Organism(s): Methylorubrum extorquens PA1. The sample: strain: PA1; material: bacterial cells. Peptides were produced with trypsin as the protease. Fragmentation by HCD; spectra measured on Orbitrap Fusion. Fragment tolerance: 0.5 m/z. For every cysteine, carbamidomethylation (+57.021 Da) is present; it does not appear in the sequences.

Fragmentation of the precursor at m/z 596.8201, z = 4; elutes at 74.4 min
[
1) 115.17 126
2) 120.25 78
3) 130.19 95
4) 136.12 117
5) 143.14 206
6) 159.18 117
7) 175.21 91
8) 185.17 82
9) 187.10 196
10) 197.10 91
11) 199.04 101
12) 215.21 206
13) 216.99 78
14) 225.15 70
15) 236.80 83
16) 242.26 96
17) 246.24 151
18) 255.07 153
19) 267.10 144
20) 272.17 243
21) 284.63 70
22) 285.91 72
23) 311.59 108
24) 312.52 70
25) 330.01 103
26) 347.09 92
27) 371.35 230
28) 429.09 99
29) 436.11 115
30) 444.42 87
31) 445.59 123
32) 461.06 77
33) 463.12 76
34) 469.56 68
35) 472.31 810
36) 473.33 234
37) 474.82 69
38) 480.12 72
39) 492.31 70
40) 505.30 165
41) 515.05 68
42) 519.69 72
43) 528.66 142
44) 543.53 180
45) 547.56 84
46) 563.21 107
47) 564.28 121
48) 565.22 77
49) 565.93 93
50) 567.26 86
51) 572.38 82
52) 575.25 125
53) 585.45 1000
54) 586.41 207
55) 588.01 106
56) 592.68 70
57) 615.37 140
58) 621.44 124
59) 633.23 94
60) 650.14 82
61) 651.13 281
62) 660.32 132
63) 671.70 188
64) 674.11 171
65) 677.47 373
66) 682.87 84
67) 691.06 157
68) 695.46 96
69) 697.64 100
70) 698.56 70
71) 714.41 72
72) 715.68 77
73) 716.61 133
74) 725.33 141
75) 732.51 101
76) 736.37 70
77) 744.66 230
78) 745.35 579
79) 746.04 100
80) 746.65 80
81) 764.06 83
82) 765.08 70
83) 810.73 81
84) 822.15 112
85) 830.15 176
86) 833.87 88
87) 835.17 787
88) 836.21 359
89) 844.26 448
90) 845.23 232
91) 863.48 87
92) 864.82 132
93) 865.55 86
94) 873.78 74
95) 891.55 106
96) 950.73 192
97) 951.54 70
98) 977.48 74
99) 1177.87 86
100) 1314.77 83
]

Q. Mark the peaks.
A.
175.21	y1
272.17	y2
371.35	y3
472.31	y4
236.80	y4++
585.45	y5
674.11	y12++
677.47	y18+++
143.14	b2
242.26	b3
492.31	b5
621.44	b6
651.13	b12++
716.61	b13++
745.35	b14++
844.26	b16++
835.17	b16-H2O++
891.55	b17-H2O++
115.17	a2
592.68	p-H2O++++
120.25	Imm-F
473.33	y4 13C
586.41	y5 13C

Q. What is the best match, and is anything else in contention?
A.
1. AAVLHEGGFRFDMGPTILTVPR 99%

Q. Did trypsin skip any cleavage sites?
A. No cut occurred after R10, so the count is 1.

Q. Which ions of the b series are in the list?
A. b2, b3, b5, b6, b12, b13, b14 and b16.

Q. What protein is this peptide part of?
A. Phytoene desaturase (Phytoene dehydrogenase) (ctrI, A0A2N9ANX6), residues 43 to 64; the same sequence is also encoded elsewhere (other genes: 1).

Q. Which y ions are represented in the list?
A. y1, y2, y3, y4, y5, y12 and y18.